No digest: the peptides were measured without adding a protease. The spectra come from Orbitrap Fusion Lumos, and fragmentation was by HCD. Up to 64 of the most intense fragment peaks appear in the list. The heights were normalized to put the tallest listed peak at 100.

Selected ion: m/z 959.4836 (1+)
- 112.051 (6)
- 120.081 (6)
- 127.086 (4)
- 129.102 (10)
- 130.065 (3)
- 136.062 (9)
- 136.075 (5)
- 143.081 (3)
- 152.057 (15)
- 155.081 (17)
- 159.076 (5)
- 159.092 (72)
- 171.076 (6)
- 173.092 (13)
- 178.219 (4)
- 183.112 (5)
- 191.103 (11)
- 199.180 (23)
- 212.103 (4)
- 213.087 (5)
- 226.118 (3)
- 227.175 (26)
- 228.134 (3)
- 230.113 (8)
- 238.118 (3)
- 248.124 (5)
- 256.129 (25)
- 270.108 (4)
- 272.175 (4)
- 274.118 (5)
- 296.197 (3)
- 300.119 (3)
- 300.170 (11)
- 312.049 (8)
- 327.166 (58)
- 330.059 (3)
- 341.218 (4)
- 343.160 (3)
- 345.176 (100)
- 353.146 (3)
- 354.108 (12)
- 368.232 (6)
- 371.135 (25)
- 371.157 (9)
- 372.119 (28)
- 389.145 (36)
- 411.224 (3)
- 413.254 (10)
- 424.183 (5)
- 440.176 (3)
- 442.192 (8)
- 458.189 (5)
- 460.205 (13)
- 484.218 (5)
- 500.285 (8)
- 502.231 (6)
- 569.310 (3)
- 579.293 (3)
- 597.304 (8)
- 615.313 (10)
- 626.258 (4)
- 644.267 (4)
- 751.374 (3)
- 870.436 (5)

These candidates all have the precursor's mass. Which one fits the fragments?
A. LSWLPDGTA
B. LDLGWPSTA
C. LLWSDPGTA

Option: C; peptide: LLWSDPGTA.

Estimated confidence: very strong
Matched peaks:
m/z 191.10: y2
m/z 248.12: y3
m/z 345.18: y4
m/z 460.21: y5
m/z 227.18: b2
m/z 413.25: b3
m/z 500.29: b4
m/z 615.31: b5
m/z 870.44: b8
m/z 173.09: y2-18
m/z 230.11: y3-18
m/z 327.17: y4-18
m/z 442.19: y5-18
m/z 597.30: b5-18
m/z 751.37: b7-18
m/z 199.18: a2
m/z 127.09: int PG-28
m/z 155.08: int PG
m/z 159.08: int GT
m/z 213.09: int DP
m/z 238.12: int PGT-18
m/z 256.13: int PGT
m/z 270.11: int DPG
m/z 272.18: int LW-28
m/z 274.12: int WS
m/z 300.12: int SDP
m/z 300.17: int LW
m/z 371.14: int WSD-18
m/z 371.16: int DPGT
m/z 389.15: int WSD
m/z 502.23: int LWSD
m/z 159.09: immonium W